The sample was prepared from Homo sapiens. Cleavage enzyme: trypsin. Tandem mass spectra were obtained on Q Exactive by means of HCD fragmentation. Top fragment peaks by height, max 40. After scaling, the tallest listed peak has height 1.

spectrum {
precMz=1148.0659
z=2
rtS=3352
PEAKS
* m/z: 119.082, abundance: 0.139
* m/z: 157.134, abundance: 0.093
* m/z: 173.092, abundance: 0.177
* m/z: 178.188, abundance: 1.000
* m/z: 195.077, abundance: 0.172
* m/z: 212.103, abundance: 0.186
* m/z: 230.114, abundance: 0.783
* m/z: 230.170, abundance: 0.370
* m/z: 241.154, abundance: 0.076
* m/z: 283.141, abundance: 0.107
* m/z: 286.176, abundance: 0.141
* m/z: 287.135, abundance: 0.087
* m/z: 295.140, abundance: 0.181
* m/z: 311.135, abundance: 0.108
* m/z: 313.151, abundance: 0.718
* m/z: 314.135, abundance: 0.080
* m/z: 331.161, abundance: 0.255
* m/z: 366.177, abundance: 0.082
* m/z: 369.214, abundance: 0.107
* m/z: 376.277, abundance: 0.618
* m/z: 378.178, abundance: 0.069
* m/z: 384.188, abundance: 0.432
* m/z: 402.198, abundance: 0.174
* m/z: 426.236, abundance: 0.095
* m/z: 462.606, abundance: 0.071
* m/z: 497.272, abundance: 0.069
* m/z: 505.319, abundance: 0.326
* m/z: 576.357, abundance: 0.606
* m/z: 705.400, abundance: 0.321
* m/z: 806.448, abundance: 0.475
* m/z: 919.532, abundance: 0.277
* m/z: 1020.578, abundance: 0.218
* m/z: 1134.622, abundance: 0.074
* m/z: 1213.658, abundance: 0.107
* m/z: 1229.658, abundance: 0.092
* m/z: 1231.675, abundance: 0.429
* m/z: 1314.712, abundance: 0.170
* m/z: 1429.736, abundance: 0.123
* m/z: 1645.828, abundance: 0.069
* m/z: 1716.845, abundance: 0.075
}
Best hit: TQTAIASEDM[+15.9949]PNTLTEAEK[+229.1629] (0.99)
Modifications: oxidation on M10 and a TMT 6/10/11-plex tag on K19 | Molecular formula: C92[13C]4H160N23[15N]O38S | Calculated mass: 2294.1151 Da | Mass error: +1.0 ppm | Matched intensity: 75% | Backbone bonds with an ion: 12 of 18 | Observed mass: 2294.117 Da | Stretches of unproven order: T1-Q2, I5-M10
Assigned peaks: 173.092 = internal TA; 212.103 = b(2)-H2O+; 230.114 = b(2)+; 230.170 = whole tag; 286.176 = internal TAI; 313.151 = b(3)-H2O+; 314.135 = b(3)-NH3+; 331.161 = b(3)+; 376.277 = y(1)+; 384.188 = b(4)-H2O+; 402.198 = b(4)+; 426.236 = internal PNTL; 497.272 = b(5)-H2O+; 505.319 = y(2)+; 576.357 = y(3)+; 705.400 = y(4)+; 806.448 = y(5)+; 919.532 = y(6)+; 1020.578 = y(7)+; 1134.622 = y(8)+; 1213.658 = y(9)-H2O+; 1231.675 = y(9)+; 1314.712 = y(10)-CH4SO+; 1429.736 = y(11)-CH4SO+; 1716.845 = y(14)-CH4SO+